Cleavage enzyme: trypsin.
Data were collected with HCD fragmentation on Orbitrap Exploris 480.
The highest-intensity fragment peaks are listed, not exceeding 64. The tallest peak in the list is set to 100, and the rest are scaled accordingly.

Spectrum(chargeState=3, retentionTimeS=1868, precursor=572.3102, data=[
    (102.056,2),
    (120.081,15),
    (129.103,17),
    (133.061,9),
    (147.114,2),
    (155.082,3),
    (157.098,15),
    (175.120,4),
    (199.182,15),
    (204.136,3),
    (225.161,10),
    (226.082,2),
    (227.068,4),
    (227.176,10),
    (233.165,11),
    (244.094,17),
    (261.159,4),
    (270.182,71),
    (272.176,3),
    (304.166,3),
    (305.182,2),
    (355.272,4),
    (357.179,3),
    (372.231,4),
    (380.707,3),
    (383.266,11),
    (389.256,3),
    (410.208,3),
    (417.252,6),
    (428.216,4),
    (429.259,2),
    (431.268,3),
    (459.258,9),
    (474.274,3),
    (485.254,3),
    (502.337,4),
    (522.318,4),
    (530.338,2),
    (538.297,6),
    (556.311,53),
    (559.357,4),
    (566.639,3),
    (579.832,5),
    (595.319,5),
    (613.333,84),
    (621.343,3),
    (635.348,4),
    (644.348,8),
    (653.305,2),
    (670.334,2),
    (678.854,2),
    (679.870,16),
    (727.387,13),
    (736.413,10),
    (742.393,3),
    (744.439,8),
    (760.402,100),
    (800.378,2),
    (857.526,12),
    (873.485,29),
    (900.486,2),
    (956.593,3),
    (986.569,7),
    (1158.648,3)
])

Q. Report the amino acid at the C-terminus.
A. Arginine, i.e. R.

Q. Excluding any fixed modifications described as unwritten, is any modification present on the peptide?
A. None.

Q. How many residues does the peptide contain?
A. 15 amino acid residues.

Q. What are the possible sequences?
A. DQLAEDSVIEQALKR
Est. probability: 99%

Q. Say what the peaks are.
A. E immonium at 102.06, y1 at 175.12, b2-H2O at 226.08, b2-NH3 at 227.07, b2 at 244.09, b3 at 357.18, b4-H2O at 410.21, b4 at 428.22, y9(2+) at 522.32, y10(2+) at 579.83, y11-H2O(2+) at 635.35, y11(2+) at 644.35, y12(2+) at 679.87, y13(2+) at 736.41, y6 at 744.44, y7 at 857.53, y8 at 956.59, y10 at 1158.65
Further peaks fit a co-eluting peptide: GVLLFGPPGTGK/2 at m/z 571.84, with y1 at 147.11, b2 at 157.10, y2 at 204.14, b3 at 270.18, y3 at 305.18, b4 at 383.27, y5 at 459.26, b5 at 530.34, y6 at 556.31, y7 at 613.33, y8 at 760.40, y9 at 873.49, y10 at 986.57